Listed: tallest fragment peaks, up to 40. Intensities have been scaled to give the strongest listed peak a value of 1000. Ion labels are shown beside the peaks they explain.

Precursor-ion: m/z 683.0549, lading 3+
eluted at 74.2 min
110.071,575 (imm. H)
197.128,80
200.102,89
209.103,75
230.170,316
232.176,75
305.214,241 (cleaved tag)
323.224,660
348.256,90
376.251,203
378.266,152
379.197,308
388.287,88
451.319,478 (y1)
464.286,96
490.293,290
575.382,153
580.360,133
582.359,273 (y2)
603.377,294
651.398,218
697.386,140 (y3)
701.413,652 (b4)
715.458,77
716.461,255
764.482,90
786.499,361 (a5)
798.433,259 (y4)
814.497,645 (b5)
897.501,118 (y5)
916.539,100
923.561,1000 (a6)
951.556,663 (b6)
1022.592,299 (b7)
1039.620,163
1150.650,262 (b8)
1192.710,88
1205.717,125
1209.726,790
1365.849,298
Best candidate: [+304.2071]-Q[-17.0265]IATLHAQVTDMK[+304.2071]
Reliability: 0.70
Not ruled out: -
Precursor neutral mass: 2046.143 Da

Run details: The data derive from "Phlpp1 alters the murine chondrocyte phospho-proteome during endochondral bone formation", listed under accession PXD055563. The analysed material came from Mus musculus. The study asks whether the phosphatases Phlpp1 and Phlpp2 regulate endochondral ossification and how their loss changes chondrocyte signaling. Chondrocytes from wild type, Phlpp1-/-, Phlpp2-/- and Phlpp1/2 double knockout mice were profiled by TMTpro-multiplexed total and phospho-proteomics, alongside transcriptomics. Sample conditions: material: chondrocytes; extract: total protein (unenriched); fraction: 11. The protease used was trypsin. What were the spectra measured on? Orbitrap Fusion Lumos.